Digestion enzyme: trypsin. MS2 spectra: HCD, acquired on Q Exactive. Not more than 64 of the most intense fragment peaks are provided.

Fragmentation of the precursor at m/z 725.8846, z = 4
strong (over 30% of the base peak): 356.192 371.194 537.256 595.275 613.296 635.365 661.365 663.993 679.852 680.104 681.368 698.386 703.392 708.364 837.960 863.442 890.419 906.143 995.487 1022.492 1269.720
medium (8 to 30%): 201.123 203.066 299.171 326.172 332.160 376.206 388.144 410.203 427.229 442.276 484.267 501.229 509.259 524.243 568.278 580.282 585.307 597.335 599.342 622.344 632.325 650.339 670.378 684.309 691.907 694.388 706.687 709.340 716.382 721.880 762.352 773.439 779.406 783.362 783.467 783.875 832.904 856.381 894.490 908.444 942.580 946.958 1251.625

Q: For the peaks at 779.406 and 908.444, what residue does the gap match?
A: The spacing of 129.038 matches glutamate (E), whose residue mass is 129.043.

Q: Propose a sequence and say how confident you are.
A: ALKEDLIKPLDVTAFSHNELEQAYR
Conf.: firm

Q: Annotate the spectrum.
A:
int PLD: 326.172
int LEQ: 371.194
y9^2: 580.282
y17^3: 663.993
b6: 670.378
y23^4: 679.852
y23^4 M+1: 680.104
y18^3: 706.687
y6: 779.406
y13^2: 783.362
b7: 783.467
y14^2: 832.904
y22^3: 863.442
y15^2: 890.419
y23^3: 906.143
y7: 908.444
y16^2: 946.958
y17^2: 995.487
y8: 1022.492